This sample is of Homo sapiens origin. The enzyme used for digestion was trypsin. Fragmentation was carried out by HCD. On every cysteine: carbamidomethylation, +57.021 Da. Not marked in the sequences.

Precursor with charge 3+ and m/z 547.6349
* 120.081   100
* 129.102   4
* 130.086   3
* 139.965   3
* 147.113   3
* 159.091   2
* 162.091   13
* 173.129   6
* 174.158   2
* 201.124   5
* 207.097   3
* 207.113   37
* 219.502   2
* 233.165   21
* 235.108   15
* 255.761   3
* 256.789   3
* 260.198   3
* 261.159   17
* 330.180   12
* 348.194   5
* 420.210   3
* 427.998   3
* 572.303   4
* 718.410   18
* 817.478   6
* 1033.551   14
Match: FSIFLSEVSENKLK
Confidence: 0.99
Modifications: none; Theoretical neutral mass: 1639.8821 Da; Precursor mass error: +0.5 ppm; Matched intensity: 86%; Bond coverage: 7 of 13; Source protein: Volume-regulated anion channel subunit LRRC8B (LRRC8B, Q6P9F7); Location: 384-397; Species: Homo sapiens; Precursor neutral mass: 1639.883 Da
Ion assignments:
- 120.08: F immonium
- 207.11: a2
- 233.17: internal-IF-CO
- 718.41: y6
- 261.16: internal-IF
- 235.11: b2
- 1033.55: y9
- 330.18: b3-H2O
- 173.13: internal-SI-CO
- 817.48: y7
- 348.19: b3
- 201.12: internal-SI
- 129.10: y1-H2O
- 147.11: y1
- 260.20: y2
- 130.09: y1-NH3